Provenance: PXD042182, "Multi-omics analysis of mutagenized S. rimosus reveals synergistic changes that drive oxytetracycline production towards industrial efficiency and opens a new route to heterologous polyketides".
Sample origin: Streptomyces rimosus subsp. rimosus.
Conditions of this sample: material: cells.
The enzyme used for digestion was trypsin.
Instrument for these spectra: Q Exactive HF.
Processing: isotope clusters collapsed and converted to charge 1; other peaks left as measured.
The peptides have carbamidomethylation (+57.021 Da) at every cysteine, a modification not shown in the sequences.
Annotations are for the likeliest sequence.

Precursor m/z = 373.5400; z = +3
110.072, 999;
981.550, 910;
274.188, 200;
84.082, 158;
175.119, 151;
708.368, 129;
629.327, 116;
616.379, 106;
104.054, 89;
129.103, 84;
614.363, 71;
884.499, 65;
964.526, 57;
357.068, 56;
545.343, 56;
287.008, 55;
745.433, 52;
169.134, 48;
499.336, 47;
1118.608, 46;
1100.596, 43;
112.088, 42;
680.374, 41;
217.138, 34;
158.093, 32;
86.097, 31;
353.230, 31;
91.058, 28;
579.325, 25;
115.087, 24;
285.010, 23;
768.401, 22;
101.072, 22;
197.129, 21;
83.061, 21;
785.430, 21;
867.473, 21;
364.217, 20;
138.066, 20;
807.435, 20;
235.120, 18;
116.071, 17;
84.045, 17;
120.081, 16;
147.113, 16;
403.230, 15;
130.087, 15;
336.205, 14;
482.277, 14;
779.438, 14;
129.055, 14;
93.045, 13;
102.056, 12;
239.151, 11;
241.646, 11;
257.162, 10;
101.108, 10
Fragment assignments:
84.05: immonium E-H2O
102.06: immonium E
110.07: immonium H
112.09: immonium R-NH3
158.09: y1-NH3
169.13: int. PV-CO
175.12: y1
197.13: int. PV
235.12: b2
257.16: y2-NH3
274.19: y2
353.23: int. PVR
403.23: y3
482.28: y8-H2O++
579.33: int. PVRPE
629.33: y5
708.37: int. PVRPEE
768.40: y6-NH3
785.43: y6
867.47: y7-NH3
884.50: y7
964.53: y8-NH3
981.55: y8
1118.61: p
Match: HPVRPEEVR (confidence 99%)
PTMs: none; Elemental formula: C48H79N17O14; Monoisotopic mass: 1117.5992 Da; Precursor mass error: -1.0 ppm; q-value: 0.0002; From protein: 3-oxoacyl-(Acyl carrier protein) synthase III (SRIMR7_36930, A0ABY3ZC71); Location: 221-229; Organism: Streptomyces rimosus; Precursor neutral mass: 1117.598 Da